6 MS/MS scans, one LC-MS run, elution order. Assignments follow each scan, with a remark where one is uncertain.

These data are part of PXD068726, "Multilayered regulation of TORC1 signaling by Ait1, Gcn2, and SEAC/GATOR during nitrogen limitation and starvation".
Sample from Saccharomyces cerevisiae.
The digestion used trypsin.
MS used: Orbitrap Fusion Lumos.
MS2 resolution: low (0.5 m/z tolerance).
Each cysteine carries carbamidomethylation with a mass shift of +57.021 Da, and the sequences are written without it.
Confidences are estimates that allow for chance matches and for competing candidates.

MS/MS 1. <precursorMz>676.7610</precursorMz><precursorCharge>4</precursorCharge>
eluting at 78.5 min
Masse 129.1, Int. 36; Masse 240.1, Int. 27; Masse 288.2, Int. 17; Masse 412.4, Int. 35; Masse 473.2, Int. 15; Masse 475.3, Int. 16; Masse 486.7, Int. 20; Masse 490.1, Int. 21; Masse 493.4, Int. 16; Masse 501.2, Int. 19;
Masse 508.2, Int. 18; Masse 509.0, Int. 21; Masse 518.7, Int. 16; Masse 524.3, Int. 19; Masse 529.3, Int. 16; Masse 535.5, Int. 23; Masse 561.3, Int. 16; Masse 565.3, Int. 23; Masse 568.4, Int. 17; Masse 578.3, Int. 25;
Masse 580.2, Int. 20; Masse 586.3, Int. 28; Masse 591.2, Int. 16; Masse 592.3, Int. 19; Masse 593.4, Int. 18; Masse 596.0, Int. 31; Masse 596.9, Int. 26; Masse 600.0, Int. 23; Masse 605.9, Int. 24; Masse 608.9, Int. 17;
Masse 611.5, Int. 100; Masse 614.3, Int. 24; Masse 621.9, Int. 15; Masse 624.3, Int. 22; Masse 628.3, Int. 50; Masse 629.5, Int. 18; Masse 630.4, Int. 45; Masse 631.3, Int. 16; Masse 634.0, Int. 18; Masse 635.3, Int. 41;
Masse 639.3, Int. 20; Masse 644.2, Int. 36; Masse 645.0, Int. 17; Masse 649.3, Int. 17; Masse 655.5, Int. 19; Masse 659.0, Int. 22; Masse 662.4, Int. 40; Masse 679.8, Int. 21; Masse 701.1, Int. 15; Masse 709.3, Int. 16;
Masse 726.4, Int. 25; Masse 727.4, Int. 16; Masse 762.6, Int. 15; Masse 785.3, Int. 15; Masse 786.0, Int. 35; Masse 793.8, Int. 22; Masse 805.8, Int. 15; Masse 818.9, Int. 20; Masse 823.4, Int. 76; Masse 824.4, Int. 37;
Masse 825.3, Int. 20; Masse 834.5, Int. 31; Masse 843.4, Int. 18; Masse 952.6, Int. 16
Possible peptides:
1. DADS(+79.97)HSDNDHDS(+79.97)PDNVPSDVHLR (0.50)
2. DADSHS(+79.97)DNDHDS(+79.97)PDNVPSDVHLR (0.45)
Localization is not certain.
Explained peaks, assuming the first: 288.2: y2; 412.4: y7 2+ or b8-H3PO4 2+; 508.2: b5-H3PO4; 524.3: y4; 639.3: y5; 679.8: b12-H3PO4 2+; 709.3: y6-NH3; 726.4: y6; 786.0: b14-H3PO4 2+; 823.4: y7; 824.4: y7 isotope; 834.5: y14 2+

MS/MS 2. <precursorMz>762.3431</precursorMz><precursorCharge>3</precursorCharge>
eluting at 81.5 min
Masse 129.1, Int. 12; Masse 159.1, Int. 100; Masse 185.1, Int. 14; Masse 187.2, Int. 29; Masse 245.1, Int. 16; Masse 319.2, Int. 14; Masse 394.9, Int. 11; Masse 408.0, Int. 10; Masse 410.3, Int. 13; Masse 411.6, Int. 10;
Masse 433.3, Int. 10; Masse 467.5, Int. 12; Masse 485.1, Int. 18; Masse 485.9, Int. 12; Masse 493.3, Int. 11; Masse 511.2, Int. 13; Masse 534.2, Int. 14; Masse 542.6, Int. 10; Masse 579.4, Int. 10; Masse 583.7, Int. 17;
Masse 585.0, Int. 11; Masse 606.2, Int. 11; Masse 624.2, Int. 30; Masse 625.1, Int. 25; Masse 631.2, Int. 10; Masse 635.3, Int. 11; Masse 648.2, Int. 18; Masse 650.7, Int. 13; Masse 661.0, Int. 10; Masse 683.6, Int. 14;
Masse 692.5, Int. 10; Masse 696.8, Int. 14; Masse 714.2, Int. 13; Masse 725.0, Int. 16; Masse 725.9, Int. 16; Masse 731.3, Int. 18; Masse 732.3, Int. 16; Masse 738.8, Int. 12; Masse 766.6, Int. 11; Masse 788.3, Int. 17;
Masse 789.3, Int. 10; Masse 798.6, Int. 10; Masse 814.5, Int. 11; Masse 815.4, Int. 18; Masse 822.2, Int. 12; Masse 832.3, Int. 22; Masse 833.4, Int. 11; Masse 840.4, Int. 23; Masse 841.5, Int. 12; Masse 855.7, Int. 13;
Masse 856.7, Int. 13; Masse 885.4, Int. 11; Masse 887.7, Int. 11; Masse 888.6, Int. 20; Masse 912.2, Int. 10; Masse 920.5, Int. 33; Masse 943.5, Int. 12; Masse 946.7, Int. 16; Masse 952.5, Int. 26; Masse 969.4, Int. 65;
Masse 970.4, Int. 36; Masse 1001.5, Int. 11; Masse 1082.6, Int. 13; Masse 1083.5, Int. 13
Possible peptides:
1. SANHTLTDELTTATT(+79.97)NTNGDK (0.65)
2. SANHTLTDELTTAT(+79.97)TNTNGDK (0.30)
Localization is not certain.
Explained peaks, assuming the first: 159.1: b2; 245.1: a3 or y2-NH3; 319.2: y3; 410.3: b4; 433.3: y4; 485.1: b9 2+; 511.2: b5; 534.2: y5; 606.2: b6-H2O; 648.2: y6; 731.3: y7-H3PO4; 832.3: y8-H3PO4; 833.4: y8-H3PO4 isotope; 840.4: b8; 841.5: b8 isotope; 969.4: b9; 970.4: b9 isotope; 1001.5: y9; 1082.6: b10

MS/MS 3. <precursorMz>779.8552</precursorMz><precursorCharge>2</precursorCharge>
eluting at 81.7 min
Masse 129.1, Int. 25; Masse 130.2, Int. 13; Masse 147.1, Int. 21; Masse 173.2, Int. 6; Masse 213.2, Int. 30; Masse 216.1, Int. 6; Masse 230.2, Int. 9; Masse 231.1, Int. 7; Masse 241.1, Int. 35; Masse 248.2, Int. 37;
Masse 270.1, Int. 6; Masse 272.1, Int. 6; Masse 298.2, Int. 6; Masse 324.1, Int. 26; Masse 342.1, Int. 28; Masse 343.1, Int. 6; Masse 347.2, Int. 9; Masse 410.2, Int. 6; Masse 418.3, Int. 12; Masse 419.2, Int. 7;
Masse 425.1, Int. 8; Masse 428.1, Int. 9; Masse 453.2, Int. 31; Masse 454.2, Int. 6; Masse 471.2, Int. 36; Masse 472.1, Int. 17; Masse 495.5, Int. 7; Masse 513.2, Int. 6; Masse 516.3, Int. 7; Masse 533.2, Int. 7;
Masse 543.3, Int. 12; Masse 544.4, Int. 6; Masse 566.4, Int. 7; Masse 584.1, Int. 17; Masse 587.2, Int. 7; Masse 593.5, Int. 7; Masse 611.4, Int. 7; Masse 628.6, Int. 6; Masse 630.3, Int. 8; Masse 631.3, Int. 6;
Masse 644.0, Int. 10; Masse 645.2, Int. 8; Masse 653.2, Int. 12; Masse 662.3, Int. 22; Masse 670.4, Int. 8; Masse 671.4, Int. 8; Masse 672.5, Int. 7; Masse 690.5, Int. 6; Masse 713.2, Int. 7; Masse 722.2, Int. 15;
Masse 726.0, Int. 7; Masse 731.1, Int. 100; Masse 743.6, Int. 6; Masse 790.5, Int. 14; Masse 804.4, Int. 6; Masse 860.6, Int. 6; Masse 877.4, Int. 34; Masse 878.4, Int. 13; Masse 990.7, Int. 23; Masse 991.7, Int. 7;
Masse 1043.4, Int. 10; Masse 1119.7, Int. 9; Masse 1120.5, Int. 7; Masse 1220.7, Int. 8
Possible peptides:
1. (+42.01)-S(+79.97)ETELSKEDAVTK (0.90)
2. (+42.01)-SET(+79.97)ELSKEDAVTK (0.05)
Localization is not certain.
Mods: acetylation on the N-terminus and phosphorylation on S1
Precursor mass error: +9.4 ppm
Explained peaks, assuming the first: 129.1: y1-H2O; 147.1: y1; 230.2: y2-H2O; 241.1: b2-H3PO4; 248.2: y2; 342.1: b3-H3PO4; 347.2: y3; 418.3: y4; 471.2: b4-H3PO4; 516.3: y5-NH3; 533.2: y5; 584.1: b5-H3PO4; 662.3: y6; 671.4: b6-H3PO4; 731.1: precursor-H3PO4 2+; 790.5: y7; 860.6: y8-NH3; 877.4: y8; 878.4: y8 isotope; 990.7: y9; 991.7: y9 isotope; 1043.4: b9-H3PO4; 1119.7: y10; 1220.7: y11

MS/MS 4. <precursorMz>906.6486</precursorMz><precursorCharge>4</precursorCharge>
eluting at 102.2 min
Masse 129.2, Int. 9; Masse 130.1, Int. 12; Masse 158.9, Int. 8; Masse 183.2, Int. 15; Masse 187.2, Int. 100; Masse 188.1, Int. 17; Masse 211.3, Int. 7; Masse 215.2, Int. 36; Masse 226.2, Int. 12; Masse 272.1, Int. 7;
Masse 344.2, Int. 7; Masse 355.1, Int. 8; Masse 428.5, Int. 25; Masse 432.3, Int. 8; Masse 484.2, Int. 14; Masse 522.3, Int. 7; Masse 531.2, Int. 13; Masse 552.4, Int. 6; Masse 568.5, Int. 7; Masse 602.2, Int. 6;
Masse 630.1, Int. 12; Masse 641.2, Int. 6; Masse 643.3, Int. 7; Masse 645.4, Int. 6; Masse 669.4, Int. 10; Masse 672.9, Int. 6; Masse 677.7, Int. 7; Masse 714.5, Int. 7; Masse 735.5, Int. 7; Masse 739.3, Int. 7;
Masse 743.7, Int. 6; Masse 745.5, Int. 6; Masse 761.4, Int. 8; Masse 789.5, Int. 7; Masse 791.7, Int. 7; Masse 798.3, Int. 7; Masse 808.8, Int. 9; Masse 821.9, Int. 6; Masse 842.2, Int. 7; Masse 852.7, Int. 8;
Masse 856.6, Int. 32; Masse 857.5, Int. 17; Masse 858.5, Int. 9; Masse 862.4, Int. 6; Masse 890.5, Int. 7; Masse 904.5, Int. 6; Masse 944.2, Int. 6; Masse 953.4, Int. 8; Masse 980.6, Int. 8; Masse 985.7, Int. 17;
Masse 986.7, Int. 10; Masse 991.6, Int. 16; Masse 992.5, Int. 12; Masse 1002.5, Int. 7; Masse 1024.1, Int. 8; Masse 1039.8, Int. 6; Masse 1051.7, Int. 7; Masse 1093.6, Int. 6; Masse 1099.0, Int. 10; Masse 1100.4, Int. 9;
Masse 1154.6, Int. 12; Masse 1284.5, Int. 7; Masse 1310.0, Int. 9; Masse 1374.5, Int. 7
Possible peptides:
1. TLEPIPKEENAEEDDESEWS(+79.97)DDEPEVVREK (0.75)
2. TLEPIPKEENAEEDDES(+79.97)EWSDDEPEVVREK (0.15)
Localization is not certain.
Explained peaks, assuming the first: 129.2: y1-H2O; 130.1: y1-NH3; 158.9: imm. W; 187.2: a2; 215.2: b2; 344.2: b3; 432.3: y3; 531.2: y4; 630.1: y5; 761.4: b7-H2O; 798.3: b14 2+; 856.6: y7; 857.5: y7 isotope; 890.5: b8-H2O; 985.7: y8 or y24-H2O 3+; 991.6: y25-H3PO4 3+ or y24 3+; 1100.4: y9; 1284.5: y11-H3PO4

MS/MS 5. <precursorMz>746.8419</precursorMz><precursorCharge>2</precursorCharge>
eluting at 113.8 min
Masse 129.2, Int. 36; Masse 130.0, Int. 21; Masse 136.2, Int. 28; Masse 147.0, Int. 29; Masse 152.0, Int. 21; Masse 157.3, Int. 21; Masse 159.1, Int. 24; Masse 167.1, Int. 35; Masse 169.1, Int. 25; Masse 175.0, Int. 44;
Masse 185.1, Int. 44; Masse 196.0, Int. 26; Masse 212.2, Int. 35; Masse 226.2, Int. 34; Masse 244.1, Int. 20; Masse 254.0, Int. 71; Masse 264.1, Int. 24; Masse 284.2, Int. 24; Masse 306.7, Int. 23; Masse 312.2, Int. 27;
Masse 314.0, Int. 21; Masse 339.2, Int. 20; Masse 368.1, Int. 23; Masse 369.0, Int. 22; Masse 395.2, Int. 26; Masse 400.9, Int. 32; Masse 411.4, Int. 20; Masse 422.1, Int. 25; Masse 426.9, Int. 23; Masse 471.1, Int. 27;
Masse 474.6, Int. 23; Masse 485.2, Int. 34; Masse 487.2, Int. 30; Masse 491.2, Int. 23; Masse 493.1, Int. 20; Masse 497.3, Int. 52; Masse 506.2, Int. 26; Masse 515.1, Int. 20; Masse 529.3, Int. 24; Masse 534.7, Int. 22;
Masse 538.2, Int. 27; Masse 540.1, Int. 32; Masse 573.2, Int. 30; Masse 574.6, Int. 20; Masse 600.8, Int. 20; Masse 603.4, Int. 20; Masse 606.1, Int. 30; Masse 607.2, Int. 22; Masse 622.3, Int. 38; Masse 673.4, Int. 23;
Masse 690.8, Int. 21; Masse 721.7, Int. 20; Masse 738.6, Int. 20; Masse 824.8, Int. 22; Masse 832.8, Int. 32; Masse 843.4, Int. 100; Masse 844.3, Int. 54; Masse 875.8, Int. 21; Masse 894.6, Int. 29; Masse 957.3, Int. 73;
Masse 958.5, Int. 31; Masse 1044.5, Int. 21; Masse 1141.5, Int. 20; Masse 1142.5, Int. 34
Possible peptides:
1. LAS(+79.97)PSNPNFFYR (0.99)
Mods: phosphorylation on S3
Precursor mass error: +9.7 ppm
Explained peaks: 136.2: imm. Y; 167.1: b2-H2O; 175.0: y1; 185.1: b2; 254.0: b3-H3PO4; 485.2: y3; 843.4: y6; 844.3: y6 isotope; 957.3: y7; 958.5: y7 isotope; 1044.5: y8; 1141.5: y9

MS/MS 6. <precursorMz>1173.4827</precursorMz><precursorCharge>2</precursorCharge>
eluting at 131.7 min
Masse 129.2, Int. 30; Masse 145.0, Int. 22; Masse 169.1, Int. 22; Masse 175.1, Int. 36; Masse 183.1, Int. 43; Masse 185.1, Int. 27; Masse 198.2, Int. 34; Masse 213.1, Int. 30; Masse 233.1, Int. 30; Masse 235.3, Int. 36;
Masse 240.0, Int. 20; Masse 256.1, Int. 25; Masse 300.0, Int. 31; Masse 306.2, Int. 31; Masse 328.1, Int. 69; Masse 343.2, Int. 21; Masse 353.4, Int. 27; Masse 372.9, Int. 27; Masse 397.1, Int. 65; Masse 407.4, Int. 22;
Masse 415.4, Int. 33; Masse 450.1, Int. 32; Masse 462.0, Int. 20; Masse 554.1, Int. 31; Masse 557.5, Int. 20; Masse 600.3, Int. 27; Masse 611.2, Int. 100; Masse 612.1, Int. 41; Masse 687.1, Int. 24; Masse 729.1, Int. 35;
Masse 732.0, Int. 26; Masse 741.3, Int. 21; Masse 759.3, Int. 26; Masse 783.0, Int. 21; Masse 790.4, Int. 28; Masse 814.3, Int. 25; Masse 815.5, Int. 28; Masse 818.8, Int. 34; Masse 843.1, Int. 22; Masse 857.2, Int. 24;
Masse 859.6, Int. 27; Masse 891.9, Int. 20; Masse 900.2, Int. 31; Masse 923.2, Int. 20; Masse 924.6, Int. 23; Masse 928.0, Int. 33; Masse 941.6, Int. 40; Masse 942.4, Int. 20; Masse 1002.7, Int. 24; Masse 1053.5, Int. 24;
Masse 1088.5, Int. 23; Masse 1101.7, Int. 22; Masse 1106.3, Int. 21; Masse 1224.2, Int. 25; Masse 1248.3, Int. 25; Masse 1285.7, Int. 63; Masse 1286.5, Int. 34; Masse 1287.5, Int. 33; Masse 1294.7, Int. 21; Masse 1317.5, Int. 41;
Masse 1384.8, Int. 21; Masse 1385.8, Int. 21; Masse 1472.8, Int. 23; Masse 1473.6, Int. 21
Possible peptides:
1. GSAFS(+79.97)PDDSVSQFQSDGFMTR (0.45)
2. GSAFSPDDSVS(+79.97)QFQSDGFMTR (0.30)
3. GSAFSPDDS(+79.97)VSQFQSDGFMTR (0.10)
Localization is not certain.
Explained peaks, assuming the first: 145.0: b2; 175.1: y1; 198.2: b3-H2O; 407.4: y3; 554.1: y4; 611.2: y5; 612.1: y5 isotope; 759.3: b8-H3PO4; 857.2: b8; 941.6: y8; 1088.5: y9; 1101.7: y19 2+